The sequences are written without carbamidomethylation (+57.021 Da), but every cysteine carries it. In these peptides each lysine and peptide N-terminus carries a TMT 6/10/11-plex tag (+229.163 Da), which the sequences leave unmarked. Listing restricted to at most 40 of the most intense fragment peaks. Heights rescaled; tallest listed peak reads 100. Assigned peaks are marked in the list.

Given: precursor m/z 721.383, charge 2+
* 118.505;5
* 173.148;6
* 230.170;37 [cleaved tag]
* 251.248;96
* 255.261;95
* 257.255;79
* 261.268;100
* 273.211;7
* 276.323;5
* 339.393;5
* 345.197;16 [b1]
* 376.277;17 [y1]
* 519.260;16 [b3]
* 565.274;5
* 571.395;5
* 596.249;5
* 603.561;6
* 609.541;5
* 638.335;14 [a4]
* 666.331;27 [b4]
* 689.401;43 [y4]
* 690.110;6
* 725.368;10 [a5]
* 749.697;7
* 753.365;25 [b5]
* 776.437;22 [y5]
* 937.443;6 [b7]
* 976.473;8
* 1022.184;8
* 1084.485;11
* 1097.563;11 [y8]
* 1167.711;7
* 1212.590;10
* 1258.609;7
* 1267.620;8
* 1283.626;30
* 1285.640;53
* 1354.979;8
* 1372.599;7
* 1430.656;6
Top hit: DSSFSPSEK - 99%
Mods: only the fixed ones
Elemental formula: C57[13C]8H102N12[15N]2O22
Bond coverage: 6 of 8
From protein: Thioredoxin domain-containing protein (MGAL_10B068796, A0A8B6HM16)

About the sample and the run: The sample originates from Mytilus galloprovincialis. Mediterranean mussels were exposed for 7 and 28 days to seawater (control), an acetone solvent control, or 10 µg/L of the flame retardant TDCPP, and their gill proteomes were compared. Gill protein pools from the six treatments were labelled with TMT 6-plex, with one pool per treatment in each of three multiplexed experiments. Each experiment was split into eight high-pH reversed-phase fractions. Sample details: run type: fraction series; material: gills; mixed conditions: control, solvent control (acetone) and TDCPP 10 µg/L at 7 and 28 days; extract: high pH reversed-phase peptide fraction; fraction: fraction 3. Proteolytic enzyme: trypsin. Mass spectrometer: LTQ Orbitrap Elite.